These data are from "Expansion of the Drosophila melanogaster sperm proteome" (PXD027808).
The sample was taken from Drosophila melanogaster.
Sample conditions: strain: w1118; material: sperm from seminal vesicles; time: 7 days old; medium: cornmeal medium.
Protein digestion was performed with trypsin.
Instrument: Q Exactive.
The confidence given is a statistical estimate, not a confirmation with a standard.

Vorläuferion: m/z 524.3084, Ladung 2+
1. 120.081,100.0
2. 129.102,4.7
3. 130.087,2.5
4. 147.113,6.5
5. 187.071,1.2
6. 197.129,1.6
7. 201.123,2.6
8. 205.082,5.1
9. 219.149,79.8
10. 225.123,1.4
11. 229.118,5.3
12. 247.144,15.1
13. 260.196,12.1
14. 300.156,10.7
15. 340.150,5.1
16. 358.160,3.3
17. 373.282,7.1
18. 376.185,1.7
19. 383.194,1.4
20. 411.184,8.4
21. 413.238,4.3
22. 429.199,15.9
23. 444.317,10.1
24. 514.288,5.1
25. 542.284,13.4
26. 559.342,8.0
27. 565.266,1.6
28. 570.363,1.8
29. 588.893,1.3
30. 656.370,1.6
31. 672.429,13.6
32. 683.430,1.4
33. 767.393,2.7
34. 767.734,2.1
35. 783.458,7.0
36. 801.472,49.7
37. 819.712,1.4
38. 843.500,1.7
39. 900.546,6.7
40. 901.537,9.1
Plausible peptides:
* FVELDALIK (confident)
Elemental formula: C50H82N10O14 | Cleavages seen: 8 of 8 | Species: Drosophila melanogaster | Order taken from the database: none
Peak assignments:
1. 120.081,100.0 imm. F
2. 129.102,4.7 y1-H2O
3. 130.087,2.5 y1-NH3
4. 147.113,6.5 y1
5. 187.071,1.2 internal DA
6. 197.129,1.6 ?
7. 201.123,2.6 internal VE-CO
8. 205.082,5.1 ?
9. 219.149,79.8 a2
10. 225.123,1.4 ?
11. 229.118,5.3 internal VE
12. 247.144,15.1 b2
13. 260.196,12.1 y2
14. 300.156,10.7 internal LDA
15. 340.150,5.1 internal ELD-H2O
16. 358.160,3.3 internal ELD
17. 373.282,7.1 y3
18. 376.185,1.7 b3
19. 383.194,1.4 ?
20. 411.184,8.4 ?
21. 413.238,4.3 internal LDAL
22. 429.199,15.9 internal ELDA
23. 444.317,10.1 y4
24. 514.288,5.1 ?
25. 542.284,13.4 ?
26. 559.342,8.0 y5
27. 565.266,1.6 ?
28. 570.363,1.8 ?
29. 588.893,1.3 ?
30. 656.370,1.6 ?
31. 672.429,13.6 y6
32. 683.430,1.4 ?
33. 767.393,2.7 ?
34. 767.734,2.1 ?
35. 783.458,7.0 y7-H2O
36. 801.472,49.7 y7
37. 819.712,1.4 ?
38. 843.500,1.7 ?
39. 900.546,6.7 y8
40. 901.537,9.1 ?